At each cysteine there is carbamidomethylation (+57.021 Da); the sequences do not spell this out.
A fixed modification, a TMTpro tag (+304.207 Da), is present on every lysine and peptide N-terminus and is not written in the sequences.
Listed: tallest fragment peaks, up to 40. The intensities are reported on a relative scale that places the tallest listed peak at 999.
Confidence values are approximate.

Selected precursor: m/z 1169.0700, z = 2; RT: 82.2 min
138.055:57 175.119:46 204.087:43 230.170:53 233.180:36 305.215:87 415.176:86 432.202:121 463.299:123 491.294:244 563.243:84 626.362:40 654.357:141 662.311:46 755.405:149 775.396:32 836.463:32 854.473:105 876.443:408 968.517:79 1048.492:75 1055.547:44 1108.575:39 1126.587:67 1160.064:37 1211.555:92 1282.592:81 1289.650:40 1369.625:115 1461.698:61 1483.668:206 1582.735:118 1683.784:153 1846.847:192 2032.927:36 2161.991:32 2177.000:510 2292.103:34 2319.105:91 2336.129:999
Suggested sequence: WYTVNSAYGDTIVMPCR (almost certain, 99%)
Modifications: only the fixed ones | Elemental formula: C98[13C]7H158N24[15N]2O30S2 | Monoisotopic mass: 2336.1254 Da | Precursor mass error: +0.0 ppm | Matched intensity: 62% | Cleavages seen: 14 of 16 | Protein match: CD166 antigen (Alcam, O35112) | Protein positions: 28-44 | Organism: Rattus norvegicus | Observed mass: 2336.125 Da | Residues whose order the peaks leave open: G9-D10, P15-C16
Peak identities:
175.119 y1
305.215 whole tag
415.176 y3-17
432.202 y3
463.299 a1
491.294 b1
563.243 y4
626.362 a2
654.357 b2
662.311 y5
755.405 b3
775.396 y6
836.463 b4-18
854.473 b4
876.443 y7
968.517 b5
1048.492 y9
1055.547 b6
1108.575 b7-18
1126.587 b7
1160.064 precursor-18^2
1211.555 y10
1282.592 y11
1289.650 b8
1369.625 y12
1461.698 b10
1483.668 y13
1582.735 y14
1683.784 y15
1846.847 y16

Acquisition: Species: Rattus norvegicus. Sample conditions: material: hippocampus; time: aged (70 weeks old at start); tmt mix: ethanol gavage and water gavage rats; fraction: 10. The proteins underwent trypsin digestion. Mass spectrometer used: Q Exactive HF.